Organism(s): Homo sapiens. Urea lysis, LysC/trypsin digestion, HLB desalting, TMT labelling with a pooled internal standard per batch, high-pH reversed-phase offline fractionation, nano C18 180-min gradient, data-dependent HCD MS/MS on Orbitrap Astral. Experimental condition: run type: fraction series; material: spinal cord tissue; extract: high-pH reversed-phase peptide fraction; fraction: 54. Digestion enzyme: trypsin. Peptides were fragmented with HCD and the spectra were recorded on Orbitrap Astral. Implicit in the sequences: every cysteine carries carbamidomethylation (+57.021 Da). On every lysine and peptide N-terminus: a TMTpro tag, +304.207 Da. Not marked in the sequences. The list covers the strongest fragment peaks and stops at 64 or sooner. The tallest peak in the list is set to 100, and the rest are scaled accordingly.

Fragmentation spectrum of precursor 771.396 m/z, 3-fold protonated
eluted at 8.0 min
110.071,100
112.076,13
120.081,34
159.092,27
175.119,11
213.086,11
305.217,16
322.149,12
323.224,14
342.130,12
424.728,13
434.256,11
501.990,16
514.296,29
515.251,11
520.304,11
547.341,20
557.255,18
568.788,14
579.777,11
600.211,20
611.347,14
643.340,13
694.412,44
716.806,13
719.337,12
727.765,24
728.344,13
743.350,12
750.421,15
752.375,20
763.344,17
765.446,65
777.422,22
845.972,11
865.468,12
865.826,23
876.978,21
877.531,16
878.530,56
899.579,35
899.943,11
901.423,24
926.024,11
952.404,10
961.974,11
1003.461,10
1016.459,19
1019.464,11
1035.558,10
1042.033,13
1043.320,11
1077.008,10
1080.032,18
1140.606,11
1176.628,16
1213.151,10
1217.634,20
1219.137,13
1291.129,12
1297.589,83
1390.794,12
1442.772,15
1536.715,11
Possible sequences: {"ELFALHPSPDEEEPIER": "99%"}
Mods: only the fixed ones | Formula: C97[13C]7H159N23[15N]2O34 | Monoisotopic mass: 2311.1657 Da | Source protein: Dedicator of cytokinesis protein 7 (DOCK7, Q96N67) | Residues: 234-250 | Observed mass: 2311.166 Da
Peaks accounted for:
175.119: y1 +R
514.296: y4 +PIE
643.340: y5 +E
901.423: y7 +EE
1016.459: y8 +D
557.255: y9++ +P
1297.589: y11 +PS
434.256: b1 +E
547.341: b2 +L
694.412: b3 +F
765.446: b4 +A
878.530: b5 +L
899.943: b13++
213.086: int(PD)
322.149: int(HPS)
342.130: int(PDE)
600.211: int(PDEEE)
110.071: immonium H
120.081: immonium F